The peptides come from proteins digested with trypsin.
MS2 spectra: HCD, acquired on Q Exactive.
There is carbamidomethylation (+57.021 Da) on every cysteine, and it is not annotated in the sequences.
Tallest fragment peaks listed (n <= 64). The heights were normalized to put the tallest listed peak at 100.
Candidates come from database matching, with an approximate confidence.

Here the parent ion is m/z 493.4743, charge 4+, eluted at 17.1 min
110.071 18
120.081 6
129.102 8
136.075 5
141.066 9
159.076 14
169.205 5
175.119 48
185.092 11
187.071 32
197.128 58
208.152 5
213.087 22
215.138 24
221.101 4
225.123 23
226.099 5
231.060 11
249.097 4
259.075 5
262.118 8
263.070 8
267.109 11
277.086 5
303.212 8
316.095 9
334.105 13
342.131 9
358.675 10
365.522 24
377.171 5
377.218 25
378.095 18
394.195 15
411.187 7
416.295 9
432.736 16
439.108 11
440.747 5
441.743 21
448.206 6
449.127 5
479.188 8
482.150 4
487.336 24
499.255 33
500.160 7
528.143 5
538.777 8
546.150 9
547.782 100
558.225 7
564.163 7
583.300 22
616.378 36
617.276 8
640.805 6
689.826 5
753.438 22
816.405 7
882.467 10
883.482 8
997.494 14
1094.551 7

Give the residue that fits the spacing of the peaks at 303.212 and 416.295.
A residue mass of 113.084, that of leucine or isoleucine (L/I), matches the observed gap of 113.083.

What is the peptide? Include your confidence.
ELGEM(ox)DDAPDEHEALKR
Conf.: firm, 99%

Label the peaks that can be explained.
y9++ = 547.782, y1 = 175.119, y5 = 616.378, y8++ = 499.255, int GE = 187.071, y6++ = 377.218, y4 = 487.336, a2 = 215.138, y9+++ = 365.522, b2-H2O = 225.123, y10++ = 583.300, y6 = 753.438, int PD = 213.087, y7++ = 441.743, int M(ox)DD = 378.095, Imm-H = 110.071, y7-H2O++ = 432.736, int GE-CO = 159.076, y8 = 997.494, int GEM(ox) = 334.105, int DD = 231.060, int EH = 267.109, int PD-CO = 185.092, y7 = 882.467, y3 = 416.295, int GEM(ox)-H2O = 316.095, y2 = 303.212, y9-H2O++ = 538.777, int M(ox)D = 263.070, int PDEH = 479.188, b4-H2O = 411.187, b5-H2O = 558.225, y9 = 1094.551, y11++ = 640.805, y12-NH3++ = 689.826, int EM(ox) = 277.086, int EM(ox)-H2O = 259.075, int EH-H2O = 249.097

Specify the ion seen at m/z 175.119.
m/z 175.119 is y1: the last residue (R), charge 1+.

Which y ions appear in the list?
y1, y2, y3, y4, y5, y6, y7, y8, y9, y10 and y11.

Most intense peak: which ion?
m/z 547.782, ion y9++, the last 9 residues (PDEHEALKR), charge 2+.

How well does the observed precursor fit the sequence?
Calc. m/z 493.4745, error -0.3 ppm.